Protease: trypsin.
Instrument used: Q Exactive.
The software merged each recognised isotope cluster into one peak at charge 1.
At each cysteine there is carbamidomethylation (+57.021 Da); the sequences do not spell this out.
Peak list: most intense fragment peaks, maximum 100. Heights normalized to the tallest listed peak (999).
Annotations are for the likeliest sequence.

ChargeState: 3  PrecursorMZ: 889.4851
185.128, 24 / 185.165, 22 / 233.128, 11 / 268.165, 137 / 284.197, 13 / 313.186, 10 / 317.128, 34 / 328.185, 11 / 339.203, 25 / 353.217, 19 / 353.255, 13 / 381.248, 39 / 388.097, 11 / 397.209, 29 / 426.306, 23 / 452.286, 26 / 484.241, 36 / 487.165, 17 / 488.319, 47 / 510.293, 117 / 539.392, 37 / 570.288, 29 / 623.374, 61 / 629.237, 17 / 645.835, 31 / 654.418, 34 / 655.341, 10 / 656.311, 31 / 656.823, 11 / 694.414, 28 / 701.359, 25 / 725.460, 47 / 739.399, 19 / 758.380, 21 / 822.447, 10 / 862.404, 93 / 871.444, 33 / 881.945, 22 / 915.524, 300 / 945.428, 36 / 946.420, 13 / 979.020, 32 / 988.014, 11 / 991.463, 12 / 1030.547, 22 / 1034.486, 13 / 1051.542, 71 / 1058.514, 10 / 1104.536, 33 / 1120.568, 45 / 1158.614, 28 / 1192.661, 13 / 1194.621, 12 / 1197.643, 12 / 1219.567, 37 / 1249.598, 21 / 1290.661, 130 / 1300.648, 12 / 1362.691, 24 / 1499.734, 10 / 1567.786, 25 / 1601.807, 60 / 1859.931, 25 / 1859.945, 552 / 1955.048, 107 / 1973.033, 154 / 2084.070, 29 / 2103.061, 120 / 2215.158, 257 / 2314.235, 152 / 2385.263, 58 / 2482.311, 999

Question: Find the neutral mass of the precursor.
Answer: Neutral mass: 2665.433 Da; formula: (m/z − 1.00728) × 3.

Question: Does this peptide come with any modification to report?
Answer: Modifications to report: none.

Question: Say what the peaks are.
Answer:
2482.311	y22+
1859.945	y16+
915.524	y8+
2215.158	y19+
1973.033	y17+
2314.235	y20+
268.165	int(PAV)
1290.661	y11+
510.293	int(PAVLE)
1051.542	y18++
623.374	int(PAVLEI)
2385.263	y21+
488.319	y4+
381.248	int(IPAV)
645.835	y11++
570.288	int(PSKEQ)
2084.070	y18-H2O+
694.414	b7+
452.286	b5+
701.359	y12-NH3++
185.128	b2+
1030.547	y9+
881.945	y15++
353.217	b4+
284.197	int(AVL)
313.186	int(PSK)

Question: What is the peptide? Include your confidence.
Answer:
1. AIPAVLEIPSKEQPYDPSKDSILR - near certain, 99%